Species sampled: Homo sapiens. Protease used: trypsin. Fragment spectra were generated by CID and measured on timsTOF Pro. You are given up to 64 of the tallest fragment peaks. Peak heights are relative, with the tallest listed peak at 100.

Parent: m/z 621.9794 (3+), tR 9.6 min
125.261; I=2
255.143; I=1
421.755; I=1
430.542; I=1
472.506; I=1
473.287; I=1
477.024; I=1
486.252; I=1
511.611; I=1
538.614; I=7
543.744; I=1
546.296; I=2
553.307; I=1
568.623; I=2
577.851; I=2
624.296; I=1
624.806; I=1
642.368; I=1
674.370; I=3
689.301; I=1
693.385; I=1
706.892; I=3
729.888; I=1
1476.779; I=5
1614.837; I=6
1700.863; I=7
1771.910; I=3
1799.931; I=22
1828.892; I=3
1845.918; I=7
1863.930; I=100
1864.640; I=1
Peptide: FSH(+15.99)EEIAM(+15.99)ATVTALRR
Confidence in the match: 40%
Alternative assignments: something unlisted (confidence 60%)
Identified fragments:
125.261; I=2 [unknown]
255.143; I=1 [unknown]
421.755; I=1 [unknown]
430.542; I=1 [unknown]
472.506; I=1 [unknown]
473.287; I=1 [unknown]
477.024; I=1 [unknown]
486.252; I=1 [unknown]
511.611; I=1 [unknown]
538.614; I=7 [unknown]
543.744; I=1 [unknown]
546.296; I=2 [unknown]
553.307; I=1 [y10++]
568.623; I=2 [unknown]
577.851; I=2 [unknown]
624.296; I=1 [unknown]
624.806; I=1 [unknown]
642.368; I=1 [unknown]
674.370; I=3 [y12++]
689.301; I=1 [unknown]
693.385; I=1 [unknown]
706.892; I=3 [unknown]
729.888; I=1 [y13-H2O++]
1476.779; I=5 [y13]
1614.837; I=6 [unknown]
1700.863; I=7 [unknown]
1771.910; I=3 [unknown]
1799.931; I=22 [unknown]
1828.892; I=3 [unknown]
1845.918; I=7 [unknown]
1863.930; I=100 [precursor]
1864.640; I=1 [unknown]